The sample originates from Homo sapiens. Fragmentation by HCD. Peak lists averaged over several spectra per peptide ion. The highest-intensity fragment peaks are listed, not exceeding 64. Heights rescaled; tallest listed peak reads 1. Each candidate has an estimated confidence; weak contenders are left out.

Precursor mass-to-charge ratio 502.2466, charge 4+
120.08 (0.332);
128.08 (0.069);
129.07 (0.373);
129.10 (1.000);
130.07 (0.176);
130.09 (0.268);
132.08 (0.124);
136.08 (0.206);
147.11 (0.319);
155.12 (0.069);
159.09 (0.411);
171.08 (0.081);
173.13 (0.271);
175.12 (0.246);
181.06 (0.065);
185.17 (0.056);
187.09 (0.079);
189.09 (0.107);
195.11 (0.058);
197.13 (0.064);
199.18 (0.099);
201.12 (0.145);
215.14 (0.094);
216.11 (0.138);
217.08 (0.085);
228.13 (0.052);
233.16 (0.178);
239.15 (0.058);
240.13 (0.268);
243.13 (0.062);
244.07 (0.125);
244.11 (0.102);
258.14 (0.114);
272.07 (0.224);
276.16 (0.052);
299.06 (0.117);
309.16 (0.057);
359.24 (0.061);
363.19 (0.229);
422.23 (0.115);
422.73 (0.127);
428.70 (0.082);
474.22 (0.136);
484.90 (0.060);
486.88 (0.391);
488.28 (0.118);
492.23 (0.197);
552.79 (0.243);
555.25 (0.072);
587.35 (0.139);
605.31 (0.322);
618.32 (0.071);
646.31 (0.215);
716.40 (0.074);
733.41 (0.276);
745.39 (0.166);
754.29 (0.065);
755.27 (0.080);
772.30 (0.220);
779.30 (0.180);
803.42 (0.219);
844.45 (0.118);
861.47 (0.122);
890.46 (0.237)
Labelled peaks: {"y_1 +K": 147.11, "y_2 +E": 276.16, "y_3 +S": 363.19, "y_4 +E": 492.23, "y_5 +L": 605.31, "y_6 +K": 733.41, "y_7 +Q": 861.47, "y_9 2+ +GW": 552.79, "y_1-H2O": 129.10, "y_1-NH3": 130.09, "y_2-H2O": 258.14, "y_4-H2O": 474.22, "y_7-NH3": 844.45, "y_7-H2O 2+": 422.23, "y_7-NH3 2+": 422.73, "b_2-NH3": 272.07, "b_6-NH3": 772.30, "W immonium": 159.09}
Putative peptide: QC[+57.0215]EKENLGWQKLESEK
Posterior probability: 0.99
Competing matches: -
Protein match: Desmoplakin (DSP, P15924) | Species: Homo sapiens | Stretches of unproven order: Q1-L7, G8-W9